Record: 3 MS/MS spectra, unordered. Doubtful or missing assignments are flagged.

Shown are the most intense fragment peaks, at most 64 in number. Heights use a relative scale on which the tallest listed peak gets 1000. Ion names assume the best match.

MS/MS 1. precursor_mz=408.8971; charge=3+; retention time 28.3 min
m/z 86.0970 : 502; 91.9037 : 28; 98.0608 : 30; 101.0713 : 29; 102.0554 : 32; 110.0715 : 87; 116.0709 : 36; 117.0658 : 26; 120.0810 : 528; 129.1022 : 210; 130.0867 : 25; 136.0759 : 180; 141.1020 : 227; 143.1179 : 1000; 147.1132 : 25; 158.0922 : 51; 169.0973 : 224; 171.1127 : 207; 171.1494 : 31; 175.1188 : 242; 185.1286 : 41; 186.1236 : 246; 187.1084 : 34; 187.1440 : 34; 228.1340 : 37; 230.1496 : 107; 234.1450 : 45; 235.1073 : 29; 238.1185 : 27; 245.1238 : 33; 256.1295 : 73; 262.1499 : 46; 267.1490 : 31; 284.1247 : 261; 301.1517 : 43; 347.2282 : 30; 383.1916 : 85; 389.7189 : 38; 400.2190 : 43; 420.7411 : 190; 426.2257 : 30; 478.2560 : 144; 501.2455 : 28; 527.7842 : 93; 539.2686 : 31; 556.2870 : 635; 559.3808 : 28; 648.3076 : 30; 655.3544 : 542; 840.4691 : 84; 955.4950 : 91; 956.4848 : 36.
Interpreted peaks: 175.1188 y1 +R, 262.1499 y2 +S, 556.2870 y4 +FF, 655.3544 y5 +V, 840.4691 y6 +K(+57.02), 420.7411 y6 2+, 955.4950 y7 +D, 478.2560 y7 2+, 527.7842 y8 2+ +V, 171.1127 b2 +AV, 158.0922 y1-NH3, 245.1238 y2-NH3, 400.2190 b7-NH3 2+, 143.1179 a2, 235.1073 internal FS, 301.1517 internal DK(+57.02), 120.0810 Imm-F
Proposed peptide: AVVDK(+57.02)VFFSR
Confidence: 0.90
Formula: C57H89N15O15
Error: +2.6 ppm
Protein: ATP-binding cassette sub-family D member 3 (ABCD3, P28288)
Location: 57-66

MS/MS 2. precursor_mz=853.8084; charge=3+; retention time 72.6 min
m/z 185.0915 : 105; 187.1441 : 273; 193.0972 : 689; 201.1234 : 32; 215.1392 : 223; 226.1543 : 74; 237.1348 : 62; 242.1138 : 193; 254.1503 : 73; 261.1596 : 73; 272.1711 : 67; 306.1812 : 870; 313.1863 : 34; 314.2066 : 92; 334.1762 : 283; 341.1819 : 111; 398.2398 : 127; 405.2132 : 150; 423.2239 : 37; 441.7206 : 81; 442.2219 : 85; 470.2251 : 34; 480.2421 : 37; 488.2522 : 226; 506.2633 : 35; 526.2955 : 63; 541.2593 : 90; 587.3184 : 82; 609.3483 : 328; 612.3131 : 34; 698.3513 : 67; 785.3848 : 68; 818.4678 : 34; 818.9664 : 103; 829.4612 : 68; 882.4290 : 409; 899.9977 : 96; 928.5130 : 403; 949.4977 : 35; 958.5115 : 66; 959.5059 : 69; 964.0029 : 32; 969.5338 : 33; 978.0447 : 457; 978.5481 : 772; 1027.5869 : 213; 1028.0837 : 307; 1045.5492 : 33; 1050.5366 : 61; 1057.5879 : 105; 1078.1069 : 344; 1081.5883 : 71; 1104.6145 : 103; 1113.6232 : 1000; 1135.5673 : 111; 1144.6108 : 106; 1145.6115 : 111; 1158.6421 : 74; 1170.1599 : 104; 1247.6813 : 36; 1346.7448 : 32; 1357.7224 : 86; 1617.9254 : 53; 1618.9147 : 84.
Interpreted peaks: 272.1711 y2 +PR, 609.3483 y5 +LSH, 1081.5883 y9, 818.4678 y14 2+, 899.9977 y15 2+ +Y, 928.5130 y16 2+ +G, 978.0447 y17 2+ +V, 1027.5869 y18 2+ +V, 1078.1069 y19 2+ +T, 1113.6232 y20 2+ +A, 1170.1599 y21 2+ +L, 334.1762 b2 +(+57.02)-YL, 405.2132 b3 +A, 506.2633 b4 +T, 1144.6108 b20 2+, 1617.9254 y14-H2O, 1618.9147 y14-NH3, 969.5338 y17-NH3 2+, 1104.6145 y20-H2O 2+, 488.2522 b4-H2O, 587.3184 b5-H2O, 193.0972 a1, 306.1812 a2, 201.1234 internal TV, 261.1596 internal FL, 978.5481 y17 2+ 13C, 1028.0837 y18 2+ 13C
Proposed peptide: (+57.02)-YLATVVGYLVVSRPFLDLSHPR
Confidence: 0.80

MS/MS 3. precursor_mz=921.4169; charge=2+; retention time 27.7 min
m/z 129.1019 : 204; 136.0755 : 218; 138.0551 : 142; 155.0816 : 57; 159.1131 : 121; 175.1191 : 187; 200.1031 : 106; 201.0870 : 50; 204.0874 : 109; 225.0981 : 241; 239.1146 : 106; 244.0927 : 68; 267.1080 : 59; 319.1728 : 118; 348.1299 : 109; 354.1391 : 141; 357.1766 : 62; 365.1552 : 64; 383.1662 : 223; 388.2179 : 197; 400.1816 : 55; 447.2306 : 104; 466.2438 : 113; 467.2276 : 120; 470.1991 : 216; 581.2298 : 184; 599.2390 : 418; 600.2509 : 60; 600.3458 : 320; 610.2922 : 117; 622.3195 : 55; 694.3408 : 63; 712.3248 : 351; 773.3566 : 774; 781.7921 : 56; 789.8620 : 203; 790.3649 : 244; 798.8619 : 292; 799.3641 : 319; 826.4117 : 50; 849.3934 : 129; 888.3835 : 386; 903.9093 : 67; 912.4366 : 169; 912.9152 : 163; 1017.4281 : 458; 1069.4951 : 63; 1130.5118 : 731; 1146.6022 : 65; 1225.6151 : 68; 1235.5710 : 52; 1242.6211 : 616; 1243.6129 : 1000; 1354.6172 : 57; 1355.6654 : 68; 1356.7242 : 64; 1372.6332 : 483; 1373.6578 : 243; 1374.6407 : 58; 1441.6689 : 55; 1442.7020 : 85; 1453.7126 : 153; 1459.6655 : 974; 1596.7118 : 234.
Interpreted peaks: 175.1191 y1 +R, 319.1728 y3 +SG, 447.2306 y4 +Q, 610.2922 y5 +Y, 773.3566 y6 +Y, 888.3835 y7 +D, 1017.4281 y8 +E, 1130.5118 y9 +L, 1372.6332 y11 +EL, 1459.6655 y12 +S, 1596.7118 y13 +H, 798.8619 y13 2+, 849.3934 y14 2+ +T, 383.1662 b3 +(+57.02)-STH, 470.1991 b4 +S, 599.2390 b5 +E, 712.3248 b6 +L, 1354.6172 y11-H2O, 1441.6689 y12-H2O, 789.8620 y13-H2O 2+, 790.3649 y13-NH3 2+, 365.1552 b3-H2O, 581.2298 b5-H2O, 912.9152 precursor-NH3 2+, 225.0981 internal HS, 239.1146 internal TH, 354.1391 internal HSE, 467.2276 internal HSEL, 136.0755 Imm-Y, 799.3641 y13 2+ 13C
Proposed peptide: (+57.02)-STHSELLEDYYQSGR
Confidence: 0.90
Formula: C78H116N22O30
Error: -1.9 ppm
Protein: ATP-binding cassette sub-family D member 3 (ABCD3, P28288)
Location: 348-362

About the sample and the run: Biological source: Homo sapiens. Recorded for this sample: strain: HEK293T; material: cells; treatment: paclitaxel (mitotic arrest); time: mitosis; medium: DMEM with 10% fetal bovine serum; extract: anti-FLAG immunoprecipitation, in-gel digest. Protein cleavage by trypsin. Tandem mass spectra were obtained on Q Exactive HF by means of HCD fragmentation.